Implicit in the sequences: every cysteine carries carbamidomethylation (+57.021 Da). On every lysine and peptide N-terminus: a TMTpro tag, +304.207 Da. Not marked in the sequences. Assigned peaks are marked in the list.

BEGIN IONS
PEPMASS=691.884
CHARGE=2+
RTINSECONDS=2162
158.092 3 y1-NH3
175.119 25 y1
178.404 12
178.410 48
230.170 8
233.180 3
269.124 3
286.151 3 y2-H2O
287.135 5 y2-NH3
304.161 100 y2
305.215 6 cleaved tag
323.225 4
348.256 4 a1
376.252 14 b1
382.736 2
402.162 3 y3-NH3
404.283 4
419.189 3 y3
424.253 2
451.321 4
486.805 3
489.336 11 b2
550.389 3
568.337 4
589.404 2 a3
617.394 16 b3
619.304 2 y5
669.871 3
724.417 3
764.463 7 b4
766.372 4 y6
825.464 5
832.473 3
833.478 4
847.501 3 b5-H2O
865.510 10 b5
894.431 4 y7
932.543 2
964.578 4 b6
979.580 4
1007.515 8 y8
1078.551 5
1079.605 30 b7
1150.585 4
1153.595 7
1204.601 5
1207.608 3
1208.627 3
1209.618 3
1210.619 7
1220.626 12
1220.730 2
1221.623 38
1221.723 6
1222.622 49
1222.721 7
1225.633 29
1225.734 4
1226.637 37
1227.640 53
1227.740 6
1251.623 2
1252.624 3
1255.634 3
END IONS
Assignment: ALQFTVDER, probability 99%
Formula: C55[13C]7H100N14[15N]2O19
Calculated mass: 1381.7526 Da
Intensity explained: 39%
From protein: Bridge-like lipid transfer protein family member 3B (BLTP3B, A0JNW5)
Protein positions: 528-536
Taxon: Homo sapiens
Precursor neutral mass: 1381.753 Da
Peptide ends: one end was not made by the enzyme
Order not shown by the fragments: none

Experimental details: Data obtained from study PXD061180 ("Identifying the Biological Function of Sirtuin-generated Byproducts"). The biological source of the sample is Homo sapiens. The sample: strain: HCT116; material: cell lysate; extract: soluble fraction after 48-58 °C heat gradient; multiplexed treatments: water control, O-acetyl-ADP-ribose, ADP-ribose, nicotinamide, NAD, AMP (1 mM each). Digest: trypsin. For these measurements the instrument was Orbitrap Fusion Lumos and fragmentation was done by HCD.